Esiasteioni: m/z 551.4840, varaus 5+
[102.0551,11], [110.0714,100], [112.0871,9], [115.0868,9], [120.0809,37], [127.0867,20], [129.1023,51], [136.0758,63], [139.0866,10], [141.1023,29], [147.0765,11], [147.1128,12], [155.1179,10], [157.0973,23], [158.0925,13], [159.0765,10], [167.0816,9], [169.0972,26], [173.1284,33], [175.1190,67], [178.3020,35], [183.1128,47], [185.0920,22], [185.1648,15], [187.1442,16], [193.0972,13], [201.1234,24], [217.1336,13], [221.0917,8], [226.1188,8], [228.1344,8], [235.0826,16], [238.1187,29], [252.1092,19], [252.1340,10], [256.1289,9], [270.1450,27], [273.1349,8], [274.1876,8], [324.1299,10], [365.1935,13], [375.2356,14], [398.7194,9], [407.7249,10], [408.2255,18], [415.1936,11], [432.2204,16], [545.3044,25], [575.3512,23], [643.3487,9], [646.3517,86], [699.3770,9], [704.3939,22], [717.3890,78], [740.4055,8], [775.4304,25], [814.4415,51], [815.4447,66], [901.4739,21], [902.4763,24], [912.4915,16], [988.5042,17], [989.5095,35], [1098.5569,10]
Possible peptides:
#1 LNHK(+43.01)PFGYNIHYKADHAETVTVR	0.20
#2 LNHKPFGYNIHYK(+43.01)ADHAETVTVR	0.15
#3 none of these	0.65
Too few site-determining ions to place the modification firmly.
Peak annotations (best match): 102.0551 is imm(E), 110.0714 is imm(H), 112.0871 is imm(R-NH3), 120.0809 is imm(F), 136.0758 is imm(Y), 158.0925 is y1-NH3, 175.1190 is y1, 228.1344 is b2, 274.1876 is y2, 324.1299 is internal ADH, 365.1935 is b3, 375.2356 is y3, 575.3512 is y5, 704.3939 is y6, 775.4304 is y7, 912.4915 is y8, 1098.5569 is y10

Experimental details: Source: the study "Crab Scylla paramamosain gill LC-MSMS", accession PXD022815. The sample originates from Scylla paramamosain. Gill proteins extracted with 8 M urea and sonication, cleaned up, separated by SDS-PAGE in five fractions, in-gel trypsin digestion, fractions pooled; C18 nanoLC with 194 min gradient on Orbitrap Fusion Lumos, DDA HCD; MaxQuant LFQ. Protease used: trypsin. The spectra come from Orbitrap Fusion Lumos, and fragmentation was by HCD.